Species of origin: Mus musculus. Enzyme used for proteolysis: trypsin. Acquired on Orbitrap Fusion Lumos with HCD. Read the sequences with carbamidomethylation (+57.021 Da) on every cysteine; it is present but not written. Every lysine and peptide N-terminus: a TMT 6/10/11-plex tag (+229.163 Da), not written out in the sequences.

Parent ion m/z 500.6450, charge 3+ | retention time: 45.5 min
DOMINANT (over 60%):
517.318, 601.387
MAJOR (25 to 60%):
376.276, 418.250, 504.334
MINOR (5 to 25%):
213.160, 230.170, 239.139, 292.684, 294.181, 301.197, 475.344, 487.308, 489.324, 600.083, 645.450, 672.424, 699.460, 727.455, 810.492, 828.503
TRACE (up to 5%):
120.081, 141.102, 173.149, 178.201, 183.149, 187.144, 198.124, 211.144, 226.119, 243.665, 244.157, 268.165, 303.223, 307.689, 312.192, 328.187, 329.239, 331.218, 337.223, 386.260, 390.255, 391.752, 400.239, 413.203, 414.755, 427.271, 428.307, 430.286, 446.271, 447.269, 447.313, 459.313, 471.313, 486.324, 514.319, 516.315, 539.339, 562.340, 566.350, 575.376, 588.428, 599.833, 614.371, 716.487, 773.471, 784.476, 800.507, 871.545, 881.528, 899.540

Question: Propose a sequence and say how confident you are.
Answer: TSVPLTAPQK (confidence 0.99)

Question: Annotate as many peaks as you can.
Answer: 517.32: b3, 601.39: y3, 376.28: y1, 504.33: y2, 418.25: b2, 489.32: a3, 301.20: y3^2, 727.46: b5, 294.18: internal-PLT-18, 230.17: cleaved tag, 487.31: y2-17, 810.49: b6-18, 828.50: b6, 672.42: y4, 699.46: a5, 292.68: y3-17^2, 614.37: b4, 183.15: internal-PL-28, 331.22: b1, 773.47: y5, 400.24: b2-18, 390.26: a2, 226.12: internal-PQ, 486.32: y2-18, 312.19: internal-PLT, 211.14: internal-PL, 244.16: y2-17^2, 899.54: b7, 800.51: a6, 198.12: internal-PQ-28, 881.53: b7-18, 871.55: a7, 303.22: a1

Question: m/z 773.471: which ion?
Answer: For m/z 773.471, the assignment is y5: the last 5 residues (TAPQK), charge 1+.

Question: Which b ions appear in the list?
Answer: b1, b2, b3, b4, b5, b6 and b7.

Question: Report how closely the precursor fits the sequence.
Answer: The calculated m/z comes out at 500.6448, for an error of +0.5 ppm.

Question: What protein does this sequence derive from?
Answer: Ganglioside GM2 activator (Gm2a, Q60648), residues 72 to 81.